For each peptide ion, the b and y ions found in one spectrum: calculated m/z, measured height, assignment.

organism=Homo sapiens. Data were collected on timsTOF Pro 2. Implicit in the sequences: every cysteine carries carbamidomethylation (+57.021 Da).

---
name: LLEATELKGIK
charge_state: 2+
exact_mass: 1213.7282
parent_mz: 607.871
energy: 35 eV
mz: [1101.651, 1068.630, 988.567, 955.546, 859.525, 788.488, 687.440, 657.345, 558.397, 445.313, 427.255, 356.218, 317.218, 227.175]
i: [11, 25, 100, 5, 25, 11, 11, 24, 47, 26, 4, 4, 38, 19]
annotation: ["y10+", "b10+", "y9+", "b9+", "y8+", "y7+", "y6+", "b6+", "y5+", "y4+", "b4+", "b3+", "y3+", "b2+"]

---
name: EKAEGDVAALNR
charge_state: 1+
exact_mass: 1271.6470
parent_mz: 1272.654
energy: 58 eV
mz: [1143.612, 815.437, 643.389, 544.320, 258.145]
i: [100, 80, 77, 69, 29]
annotation: ["y11+", "y8+", "y6+", "y5+", "b2+"]

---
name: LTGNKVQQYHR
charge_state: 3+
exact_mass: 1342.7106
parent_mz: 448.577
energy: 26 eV
mz: [830.427, 731.358, 615.821, 603.300, 565.297, 479.764, 475.241]
i: [42, 73, 49, 47, 93, 100, 40]
annotation: ["y6+", "y5+", "y10++", "y4+", "y9++", "y7++", "y3+"]

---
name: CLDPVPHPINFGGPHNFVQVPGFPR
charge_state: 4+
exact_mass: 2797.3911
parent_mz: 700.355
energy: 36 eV
mz: [990.516, 828.426, 800.441, 674.329, 585.270, 573.314, 389.149, 274.122, 272.172]
i: [17, 68, 41, 28, 42, 46, 13, 100, 32]
annotation: ["y18++", "y15++", "y7+", "b12++", "b5+", "y5+", "b3+", "b2+", "y2+"]

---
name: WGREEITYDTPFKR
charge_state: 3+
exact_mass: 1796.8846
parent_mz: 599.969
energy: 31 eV
mz: [1251.564, 1150.516, 1027.521, 926.473, 872.426, 812.394, 771.378, 763.410, 658.294, 648.383, 547.335, 514.264, 400.209, 303.214]
i: [34, 74, 43, 39, 100, 95, 100, 39, 95, 34, 43, 62, 74, 72]
annotation: ["b10+", "b9+", "y8+", "y7+", "b7+", "b13++", "b6+", "y6+", "b5+", "y5+", "y4+", "y8++", "b3+", "y2+"]

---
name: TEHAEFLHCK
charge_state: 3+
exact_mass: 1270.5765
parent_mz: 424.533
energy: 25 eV
mz: [833.397, 715.305, 704.355, 568.236, 557.286, 521.250, 444.202, 368.156, 352.681, 307.143, 279.147]
i: [18, 8, 10, 29, 43, 31, 10, 55, 100, 39, 18]
annotation: ["y6+", "b6+", "y5+", "b5+", "y4+", "y8++", "y3+", "b3+", "y5++", "y2+", "y4++"]

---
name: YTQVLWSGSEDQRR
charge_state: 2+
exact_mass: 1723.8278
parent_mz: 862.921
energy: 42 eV
mz: [1233.597, 1120.513, 934.434, 791.409, 605.329, 574.306, 492.245, 459.279, 393.177, 331.220]
i: [17, 74, 39, 58, 41, 28, 72, 100, 11, 27]
annotation: ["y10+", "y9+", "y8+", "b6+", "b5+", "y4+", "b4+", "y3+", "b3+", "y2+"]

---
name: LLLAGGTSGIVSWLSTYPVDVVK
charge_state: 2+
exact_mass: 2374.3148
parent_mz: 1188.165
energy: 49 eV
mz: [1492.805, 1455.821, 1393.736, 1306.704, 1120.625, 1007.541, 982.593, 920.509, 883.525, 819.461, 770.441, 656.398, 626.387, 525.340, 468.318, 460.277, 345.250, 340.259, 227.175]
i: [11, 46, 13, 12, 41, 26, 50, 40, 69, 12, 71, 17, 24, 11, 51, 24, 66, 39, 100]
annotation: ["y13+", "b15+", "y12+", "y11+", "y10+", "y9+", "b11+", "y8+", "b10+", "y7+", "b9+", "y6+", "b7+", "b6+", "b5+", "y4+", "y3+", "b3+", "b2+"]

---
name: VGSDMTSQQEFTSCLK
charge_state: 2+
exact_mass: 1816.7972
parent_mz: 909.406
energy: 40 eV
mz: [1328.615, 1227.567, 1012.477, 755.376, 678.276, 608.307]
i: [57, 71, 19, 100, 19, 48]
annotation: ["y11+", "y10+", "y8+", "y6+", "b7+", "y5+"]

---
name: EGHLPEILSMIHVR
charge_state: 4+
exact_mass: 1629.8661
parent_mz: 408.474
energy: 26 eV
mz: [776.394, 742.403, 663.310, 655.371, 524.330, 437.214, 411.246, 324.130, 274.187]
i: [71, 26, 63, 12, 48, 24, 100, 48, 49]
annotation: ["b7+", "y6+", "b6+", "y5+", "y4+", "b4+", "y3+", "b3+", "y2+"]

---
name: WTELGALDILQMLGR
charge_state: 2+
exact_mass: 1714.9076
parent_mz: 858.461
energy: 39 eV
mz: [1529.836, 1428.788, 1299.745, 1186.661, 1129.640, 1112.599, 1058.603, 945.519, 830.492, 771.404, 717.408, 658.320, 604.324, 587.282, 530.261, 476.265, 417.177, 345.224, 288.134, 232.140]
i: [12, 35, 23, 85, 52, 42, 37, 50, 64, 12, 74, 29, 73, 55, 57, 48, 100, 72, 28, 63]
annotation: ["y14+", "y13+", "y12+", "y11+", "y10+", "b10+", "y9+", "y8+", "y7+", "b7+", "y6+", "b6+", "y5+", "b5+", "b4+", "y4+", "b3+", "y3+", "b2+", "y2+"]